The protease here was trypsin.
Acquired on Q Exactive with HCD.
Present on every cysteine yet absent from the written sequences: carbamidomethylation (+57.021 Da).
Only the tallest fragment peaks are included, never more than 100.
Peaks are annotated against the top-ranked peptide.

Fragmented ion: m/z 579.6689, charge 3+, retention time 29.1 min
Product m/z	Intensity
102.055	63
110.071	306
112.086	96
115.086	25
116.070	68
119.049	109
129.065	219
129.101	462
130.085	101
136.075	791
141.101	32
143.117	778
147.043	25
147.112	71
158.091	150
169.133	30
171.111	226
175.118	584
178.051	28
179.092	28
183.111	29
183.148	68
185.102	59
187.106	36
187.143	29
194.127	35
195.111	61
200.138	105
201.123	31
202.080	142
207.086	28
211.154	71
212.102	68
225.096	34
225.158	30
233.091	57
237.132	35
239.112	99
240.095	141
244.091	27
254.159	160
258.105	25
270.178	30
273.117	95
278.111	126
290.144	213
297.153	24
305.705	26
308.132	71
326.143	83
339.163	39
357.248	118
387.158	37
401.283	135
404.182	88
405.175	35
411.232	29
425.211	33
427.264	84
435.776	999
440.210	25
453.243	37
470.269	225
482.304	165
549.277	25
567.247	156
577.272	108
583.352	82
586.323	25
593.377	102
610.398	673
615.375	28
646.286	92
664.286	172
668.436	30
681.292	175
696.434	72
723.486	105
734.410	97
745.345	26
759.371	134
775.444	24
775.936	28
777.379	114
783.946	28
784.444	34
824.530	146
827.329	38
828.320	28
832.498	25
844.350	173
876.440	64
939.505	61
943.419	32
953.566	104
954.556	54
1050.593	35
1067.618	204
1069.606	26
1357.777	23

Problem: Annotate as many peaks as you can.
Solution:
ion	m/z
y1 +K	147.112
y3 +PI	357.248
y5 +PR	610.398
y5^2	305.705
y6 +I	723.486
y7 +T	824.530
y8 +E	953.566
y9 +N	1067.618
y13^2	734.410
y14^2 +V	783.946
b2 +GL	171.111
b3 +V	270.178
b8	784.444
y1-H2O	129.101
y1-NH3	130.085
y5-NH3	593.377
y9-NH3	1050.593
y14-NH3^2	775.444
b5-H2O	453.243
a2	143.117
internal SNA	273.117
E immonium	102.055
R-NH3 immonium	112.086

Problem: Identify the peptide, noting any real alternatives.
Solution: GLVSNAKNETIPRPIK
Conf.: 99%
Probable second peptide in the scan: EQVTHSLVYNYNDR [z=3] - y1 175.118, b2 258.105, y2 290.144, y3 404.182, y4 567.247, y5 681.292, y6 844.350, y7 943.419